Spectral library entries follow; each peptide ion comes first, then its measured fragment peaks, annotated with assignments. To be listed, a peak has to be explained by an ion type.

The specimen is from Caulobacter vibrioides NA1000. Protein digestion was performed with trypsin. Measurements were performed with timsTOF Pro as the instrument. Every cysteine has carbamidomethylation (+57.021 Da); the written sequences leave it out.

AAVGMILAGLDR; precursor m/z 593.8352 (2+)
x=290.148 y=14 (y2)
x=299.172 y=8 (b4)
x=403.232 y=10 (y3)
x=430.208 y=8 (b5)
x=460.258 y=13 (y4)
x=531.287 y=66 (y5)
x=543.288 y=7 (b6)
x=644.369 y=84 (y6)
x=656.385 y=11 (b7)
x=709.397 y=7 (b8-H2O)
x=757.452 y=74 (y7)
x=888.502 y=20 (y8)
x=945.517 y=100 (y9)
x=1044.585 y=31 (y10)
Chance of being right: 99%

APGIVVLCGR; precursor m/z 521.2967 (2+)
x=268.167 y=14 (internal-PGI)
x=311.208 y=16 (a4)
x=321.192 y=5 (b4-H2O)
x=339.199 y=43 (b4)
x=505.255 y=21 (y4)
x=604.324 y=58 (y5)
x=703.390 y=100 (y6)
x=816.476 y=12 (y7)
x=873.491 y=51 (y8)
x=970.550 y=58 (y9)
x=1041.589 y=39 (p)
Chance of being right: 99%

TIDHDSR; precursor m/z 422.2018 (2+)
x=262.150 y=23 (y2)
x=306.131 y=5 (y5-H2O++)
x=306.624 y=5 (y5-NH3++)
x=362.673 y=3 (y6-H2O++)
x=371.675 y=3 (y6++)
x=377.181 y=6 (y3)
x=413.695 y=4 (p-NH3++)
x=455.151 y=3 (internal-DHDS)
x=496.236 y=4 (y4-H2O)
x=514.240 y=36 (y4)
x=611.250 y=10 (y5-H2O)
x=629.261 y=100 (y5)
x=724.340 y=4 (y6-H2O)
x=742.352 y=2 (y6)
Chance of being right: 99%

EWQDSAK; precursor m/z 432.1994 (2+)
x=288.134 y=40 (a2)
x=316.129 y=10 (b2)
x=402.200 y=18 (y4-H2O)
x=420.210 y=28 (y4)
x=530.259 y=27 (y5-H2O)
x=548.267 y=100 (y5)
x=734.342 y=14 (y6)
Chance of being right: 95%

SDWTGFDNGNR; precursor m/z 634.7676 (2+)
x=533.735 y=28 (y9++)
x=575.248 y=35 (y5)
x=625.760 y=21 (p-H2O++)
x=722.318 y=72 (y6)
x=779.345 y=55 (y7)
x=880.395 y=100 (y8)
Chance of being right: 99%